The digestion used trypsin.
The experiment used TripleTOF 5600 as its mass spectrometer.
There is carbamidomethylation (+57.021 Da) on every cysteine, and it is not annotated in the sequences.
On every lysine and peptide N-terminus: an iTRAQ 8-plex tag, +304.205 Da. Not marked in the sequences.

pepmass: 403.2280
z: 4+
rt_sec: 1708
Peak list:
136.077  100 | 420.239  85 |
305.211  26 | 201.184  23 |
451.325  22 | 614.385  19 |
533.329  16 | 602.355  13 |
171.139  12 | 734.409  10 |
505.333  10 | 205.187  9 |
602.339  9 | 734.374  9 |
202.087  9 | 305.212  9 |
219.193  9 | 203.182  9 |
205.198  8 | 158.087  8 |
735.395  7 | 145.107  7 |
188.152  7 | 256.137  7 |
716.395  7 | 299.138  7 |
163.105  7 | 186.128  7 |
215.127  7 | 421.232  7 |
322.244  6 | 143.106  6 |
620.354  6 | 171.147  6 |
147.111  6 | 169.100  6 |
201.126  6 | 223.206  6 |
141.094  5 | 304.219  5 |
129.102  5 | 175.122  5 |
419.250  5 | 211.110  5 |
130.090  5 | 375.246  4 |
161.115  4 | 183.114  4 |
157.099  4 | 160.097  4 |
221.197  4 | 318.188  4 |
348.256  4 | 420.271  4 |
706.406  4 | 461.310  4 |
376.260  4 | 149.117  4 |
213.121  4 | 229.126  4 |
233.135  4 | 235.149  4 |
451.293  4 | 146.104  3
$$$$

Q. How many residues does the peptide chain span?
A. 8 residues in total.

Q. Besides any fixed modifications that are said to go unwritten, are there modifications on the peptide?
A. None.

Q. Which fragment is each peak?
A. 451.325 [y1+ +K], 614.385 [y2+ +Y], 420.239 [b1+ +D], 533.329 [b2+ +L], 620.354 [b3+ +S], 734.409 [b4+ +N], 602.339 [b3-H2O+], 716.395 [b4-H2O+], 505.333 [a2+], 706.406 [a4+], 183.114 [int(LS-H2O)], 201.126 [int(LS)], 136.077 [immonium Y], 305.212 [whole tag]

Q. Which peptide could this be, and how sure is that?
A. DLSNVYYK, confident, 99%

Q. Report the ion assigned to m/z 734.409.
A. The peak at m/z 734.409 is b4+: the first 4 residues (DLSN), charge 1+.

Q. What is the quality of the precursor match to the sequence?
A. Referenced to the computed m/z of 403.2316, the error is -8.9 ppm.

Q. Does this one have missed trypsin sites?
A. None.

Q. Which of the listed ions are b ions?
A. b1, b2, b3 and b4.